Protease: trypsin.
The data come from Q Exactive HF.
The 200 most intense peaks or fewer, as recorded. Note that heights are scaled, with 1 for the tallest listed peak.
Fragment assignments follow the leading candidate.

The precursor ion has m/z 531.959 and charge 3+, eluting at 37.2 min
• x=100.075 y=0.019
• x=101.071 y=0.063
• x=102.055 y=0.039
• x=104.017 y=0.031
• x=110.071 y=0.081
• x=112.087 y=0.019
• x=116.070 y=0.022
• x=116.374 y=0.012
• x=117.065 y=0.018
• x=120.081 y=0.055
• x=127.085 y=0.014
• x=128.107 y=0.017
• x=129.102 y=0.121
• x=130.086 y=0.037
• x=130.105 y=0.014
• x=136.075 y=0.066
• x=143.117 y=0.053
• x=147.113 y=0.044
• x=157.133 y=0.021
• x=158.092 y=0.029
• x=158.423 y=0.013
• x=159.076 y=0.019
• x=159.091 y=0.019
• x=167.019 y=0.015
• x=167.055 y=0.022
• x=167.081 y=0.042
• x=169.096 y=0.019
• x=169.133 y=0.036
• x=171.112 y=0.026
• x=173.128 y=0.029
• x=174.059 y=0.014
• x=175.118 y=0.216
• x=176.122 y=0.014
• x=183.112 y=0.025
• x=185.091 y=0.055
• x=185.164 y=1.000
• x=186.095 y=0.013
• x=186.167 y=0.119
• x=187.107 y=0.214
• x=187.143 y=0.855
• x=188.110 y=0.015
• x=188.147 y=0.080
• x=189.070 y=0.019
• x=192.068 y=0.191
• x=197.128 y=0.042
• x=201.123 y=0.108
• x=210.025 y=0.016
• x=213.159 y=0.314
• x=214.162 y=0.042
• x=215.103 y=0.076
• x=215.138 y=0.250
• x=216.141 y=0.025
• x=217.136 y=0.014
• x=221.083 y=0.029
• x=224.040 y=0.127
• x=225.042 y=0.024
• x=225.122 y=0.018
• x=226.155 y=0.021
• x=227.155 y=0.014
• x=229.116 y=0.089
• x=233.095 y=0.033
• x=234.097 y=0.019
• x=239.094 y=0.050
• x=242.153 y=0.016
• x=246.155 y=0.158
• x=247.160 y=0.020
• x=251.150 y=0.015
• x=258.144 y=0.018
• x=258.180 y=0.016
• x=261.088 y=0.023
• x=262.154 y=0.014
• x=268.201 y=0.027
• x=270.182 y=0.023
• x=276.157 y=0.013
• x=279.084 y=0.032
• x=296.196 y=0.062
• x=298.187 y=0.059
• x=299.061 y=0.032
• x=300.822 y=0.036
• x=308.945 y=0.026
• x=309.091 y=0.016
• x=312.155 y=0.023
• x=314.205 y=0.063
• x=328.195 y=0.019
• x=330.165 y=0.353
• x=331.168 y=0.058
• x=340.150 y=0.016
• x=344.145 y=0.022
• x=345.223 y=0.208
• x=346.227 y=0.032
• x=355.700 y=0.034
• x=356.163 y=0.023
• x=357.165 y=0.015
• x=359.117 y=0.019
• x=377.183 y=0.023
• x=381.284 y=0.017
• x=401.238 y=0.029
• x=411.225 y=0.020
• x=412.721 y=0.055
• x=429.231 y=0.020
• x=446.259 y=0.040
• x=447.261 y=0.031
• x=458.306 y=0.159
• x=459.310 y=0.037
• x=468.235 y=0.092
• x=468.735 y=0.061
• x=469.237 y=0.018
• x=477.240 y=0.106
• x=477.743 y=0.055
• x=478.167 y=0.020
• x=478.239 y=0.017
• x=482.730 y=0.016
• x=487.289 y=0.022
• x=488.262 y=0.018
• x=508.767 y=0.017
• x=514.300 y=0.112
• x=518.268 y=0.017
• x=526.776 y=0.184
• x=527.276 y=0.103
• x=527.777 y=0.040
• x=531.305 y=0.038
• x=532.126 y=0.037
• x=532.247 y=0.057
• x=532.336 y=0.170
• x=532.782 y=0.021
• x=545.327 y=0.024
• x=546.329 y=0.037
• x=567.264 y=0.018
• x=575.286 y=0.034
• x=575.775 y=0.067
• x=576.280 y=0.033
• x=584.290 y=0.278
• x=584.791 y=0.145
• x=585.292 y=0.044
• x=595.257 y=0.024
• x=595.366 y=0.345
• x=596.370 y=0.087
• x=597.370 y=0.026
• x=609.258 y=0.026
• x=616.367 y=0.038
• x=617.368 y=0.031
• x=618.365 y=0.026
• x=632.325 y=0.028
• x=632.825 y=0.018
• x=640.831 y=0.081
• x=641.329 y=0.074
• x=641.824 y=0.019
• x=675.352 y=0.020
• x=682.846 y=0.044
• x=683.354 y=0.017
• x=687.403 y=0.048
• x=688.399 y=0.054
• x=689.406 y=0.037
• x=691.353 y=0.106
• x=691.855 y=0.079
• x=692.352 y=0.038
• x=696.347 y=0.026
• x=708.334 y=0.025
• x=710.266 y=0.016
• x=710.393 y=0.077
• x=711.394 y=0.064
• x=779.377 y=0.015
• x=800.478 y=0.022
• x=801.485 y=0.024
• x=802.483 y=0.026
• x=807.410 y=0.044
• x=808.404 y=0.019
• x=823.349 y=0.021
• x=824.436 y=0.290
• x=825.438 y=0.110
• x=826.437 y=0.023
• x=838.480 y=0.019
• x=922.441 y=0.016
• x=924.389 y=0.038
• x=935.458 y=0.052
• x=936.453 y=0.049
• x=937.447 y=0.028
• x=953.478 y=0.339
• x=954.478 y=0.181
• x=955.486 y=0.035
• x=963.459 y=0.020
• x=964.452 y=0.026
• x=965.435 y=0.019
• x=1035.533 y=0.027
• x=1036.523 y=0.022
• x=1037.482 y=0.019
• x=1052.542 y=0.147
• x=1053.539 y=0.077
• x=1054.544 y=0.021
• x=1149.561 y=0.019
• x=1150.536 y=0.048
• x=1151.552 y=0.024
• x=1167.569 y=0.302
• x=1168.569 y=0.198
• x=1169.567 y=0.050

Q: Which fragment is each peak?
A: 175.118 is y1; 246.155 is y2; 345.223 is y3; 458.306 is y4; 595.366 is y5; 298.187 is y5^2; 710.393 is y6; 355.700 is y6^2; 824.436 is y7; 412.721 is y7^2; 953.478 is y8; 477.240 is y8^2; 1052.542 is y9; 526.776 is y9^2; 1167.569 is y10; 584.290 is y10^2; 640.831 is y11^2; 691.353 is y12^2; 213.159 is b2; 314.205 is b3; 158.092 is y1-NH3; 328.195 is y3-NH3; 807.410 is y7-NH3; 935.458 is y8-H2O; 468.235 is y8-H2O^2; 518.268 is y9-NH3^2; 1149.561 is y10-H2O; 1150.536 is y10-NH3; 575.286 is y10-H2O^2; 575.775 is y10-NH3^2; 682.846 is y12-NH3^2; 296.196 is b3-H2O; 185.164 is a2; 143.117 is internal VA-CO; 171.112 is internal VA; 173.128 is internal VT-CO; 183.112 is internal VT-H2O; 187.107 is internal DV-CO; 187.143 is internal TL-CO; 197.128 is internal TL-H2O; 201.123 is internal VT; 215.103 is internal DV; 215.138 is internal TL; 229.116 is internal LD; 251.150 is internal HI; 312.155 is internal TLD-H2O; 330.165 is internal TLD; 344.145 is internal DVE; 359.117 is internal END; 429.231 is internal VTLD; 102.055 is Imm-E; 110.071 is Imm-H; 112.087 is Imm-R-NH3; 176.122 is y1 isotope; 186.167 is a2 isotope; 188.110 is internal DV-CO isotope; 188.147 is internal TL-CO isotope; 214.162 is b2 isotope; 216.141 is internal TL isotope; 247.160 is y2 isotope; 331.168 is internal TLD isotope; 346.227 is y3 isotope; 459.310 is y4 isotope; 468.735 is y8-H2O^2 isotope; 469.237 is y8-H2O^2 2nd isotope; 477.743 is y8^2 isotope; 527.276 is y9^2 isotope; 527.777 is y9^2 2nd isotope; 576.280 is y10-NH3^2 isotope; 584.791 is y10^2 isotope; 585.292 is y10^2 2nd isotope; 596.370 is y5 isotope; 597.370 is y5 2nd isotope; 641.329 is y11^2 isotope; 683.354 is y12-NH3^2 isotope; 691.855 is y12^2 isotope; 692.352 is y12^2 2nd isotope; 711.394 is y6 isotope; 825.438 is y7 isotope; 826.437 is y7 2nd isotope; 954.478 is y8 isotope; 955.486 is y8 2nd isotope; 1053.539 is y9 isotope; 1054.544 is y9 2nd isotope; 1168.569 is y10 isotope; 1169.567 is y10 2nd isotope

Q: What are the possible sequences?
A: LVTLDVENDHIVAR, probability 99%